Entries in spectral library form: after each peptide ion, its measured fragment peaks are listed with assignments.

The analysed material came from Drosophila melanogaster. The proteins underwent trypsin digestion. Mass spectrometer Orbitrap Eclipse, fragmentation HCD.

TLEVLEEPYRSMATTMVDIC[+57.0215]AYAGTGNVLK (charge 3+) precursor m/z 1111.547
159.092 37
181.615 50
185.128 78
187.144 87 a2
215.139 83 b2
228.134 28
229.118 28 internal EV
260.197 27 y2
284.197 43
327.166 44
344.181 61 b3
440.250 30
443.249 42 b4
530.329 38 y5
688.398 65 y7
759.435 72 y8
814.419 29 b7
847.466 37
922.499 67 y9
939.562 42
940.061 57
993.534 54 y10
1028.215 40
1153.565 100 y11
1253.565 42
1266.654 31 y12
1300.662 34
1307.227 28
1343.225 47
1381.674 52 y13
1407.271 35
1448.705 35 b12
1468.259 34
1480.747 47 y14
1499.804 30
1575.342 31
1577.863 44
1578.867 85
1582.868 32
1584.852 27
Posterior probability: 99%

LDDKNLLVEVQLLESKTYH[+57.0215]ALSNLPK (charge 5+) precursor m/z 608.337
177.112 33
183.113 17
197.153 13
199.180 19
201.123 53 a2
213.148 15
228.134 34 internal NL
229.118 64 b2
244.165 60 y2
336.189 28
339.166 21
341.217 21 internal NLL
349.237 17
392.732 22
467.300 65
586.284 25 b5
591.357 36
627.679 23
628.342 37
633.683 22 y16³⁺
654.345 15
666.704 16 y17³⁺
667.038 26 y17³⁺ 13C
682.343 14 b6-NH3
699.366 100 b6
703.715 16
708.384 45 y12²⁺
709.717 21 y18³⁺
742.445 23 y7
742.741 25 y19³⁺
764.400 16
772.906 49 y13²⁺
812.447 53 b7
829.447 86 y14²⁺
885.986 45 y15²⁺
886.489 56 y15²⁺ 13C
936.524 20 y8
941.508 22 y16-NH3²⁺
950.017 29 y16²⁺
999.548 18 y17²⁺
Posterior probability: 85%

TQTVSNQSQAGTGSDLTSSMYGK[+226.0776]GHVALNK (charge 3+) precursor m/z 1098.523
173.128 11
195.076 19
212.103 11 b2-H2O
230.113 100 b2
261.156 34 y2
287.135 10 internal SQA
310.158 14
313.150 80 b3-H2O
330.141 13 internal SNQ
331.161 53 b3
374.240 21 y3
412.219 38 b4-H2O
445.276 56 y4
544.345 22 y5
681.403 20 y6
738.424 55 y7
759.362 10 b7
1046.000 9 y18²⁺
1046.500 15 y18²⁺ 13C
1092.596 14 y8
1125.035 19 y20²⁺
1149.617 53 y9
1160.553 20 y21²⁺
1216.573 15
1268.097 18 y23²⁺
1268.599 33 y23²⁺ 13C
1312.680 42 y10
1323.619 10 y24-NH3²⁺
1389.649 14
1424.157 10 y26-NH3²⁺
1432.666 11 y26²⁺
1433.167 26 y26²⁺ 13C
1443.720 17 y11
1530.752 23 y12
1531.754 25 y12 13C
1533.225 11
1617.784 31 y13
1718.828 25 y14
1831.907 10 y15
1832.913 14 y15 13C
Posterior probability: 90%